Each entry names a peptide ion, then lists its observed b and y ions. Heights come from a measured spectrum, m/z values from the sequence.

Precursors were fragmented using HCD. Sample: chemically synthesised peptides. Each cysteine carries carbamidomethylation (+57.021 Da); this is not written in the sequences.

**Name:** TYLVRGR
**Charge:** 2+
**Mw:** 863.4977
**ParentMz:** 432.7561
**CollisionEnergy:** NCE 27
         M/Z    INTENSITY   annotation
     175.119           35           y1
     232.140           24           y2
     244.159            7         y4++
     265.118          100           b2
     300.701           37         y5++
     378.202           27           b3
     382.232           47         y6++
     388.242           15           y3
     477.271            5           b4
     487.310           25           y4
     600.394           55           y5
     633.372           11           b5
     690.393           10           b6
     763.457            5           y6
$$$$

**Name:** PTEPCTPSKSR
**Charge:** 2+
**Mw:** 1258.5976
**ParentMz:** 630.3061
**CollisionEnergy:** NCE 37
         M/Z    INTENSITY   annotation
     175.119            3           y1
     199.108           13           b2
     262.151            3           y2
     328.150            7           b3
     390.246            1           y3
     418.208            3         y7++
     466.735           27         y8++
     477.278            1           y4
     574.331           30           y5
     581.780            1        y10++
     675.378           14           y6
     835.409           14           y7
     932.462          100           y8
    1061.504           14           y9
    1162.552           12          y10
$$$$

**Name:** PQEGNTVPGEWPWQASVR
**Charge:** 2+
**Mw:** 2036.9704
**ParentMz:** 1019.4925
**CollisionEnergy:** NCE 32
         M/Z    INTENSITY   annotation
     175.119            3           y1
     226.119           14           b2
     274.187            1           y2
     355.161           13           b3
     361.219            2           y3
     412.183            5           b4
     432.257            3           y4
     526.226            6           b5
     560.315            3           y5
     627.273            4           b6
     726.342            4           b7
     746.394            1           y6
     843.447           17           y7
    1029.526           11           y8
    1158.569            1           y9
    1215.591            5          y10
    1312.643          100          y11
    1411.712            7          y12
    1512.759            5          y13
    1626.802            2          y14
    1683.824            3          y15
    1812.866            4          y16
$$$$

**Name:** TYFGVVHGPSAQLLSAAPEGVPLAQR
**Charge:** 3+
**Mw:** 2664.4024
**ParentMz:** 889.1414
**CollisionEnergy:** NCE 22
         M/Z    INTENSITY   annotation
     175.119            2           y1
     265.118            2           b2
     303.178            2           y2
     483.772           49         y9++
     519.291           12        y10++
     584.352           19           y5
     598.325            3        y12++
     622.807            6        b12++
     679.349           18        b13++
     735.891           16        b14++
     740.441            5           y7
     779.407           10        b15++
     814.925            8        b16++
     850.444           30        b17++
     861.425            3           b8
     869.484            4           y8
     966.537          100           y9
    1037.574           16          y10
    1041.536            5        b21++
    1108.611            4          y11
    1195.643            8          y12
    1244.606            3          b12
    1357.690            2          b13
    1470.774            3          b14
    1628.843            2          b16
    1699.880           10          b17
$$$$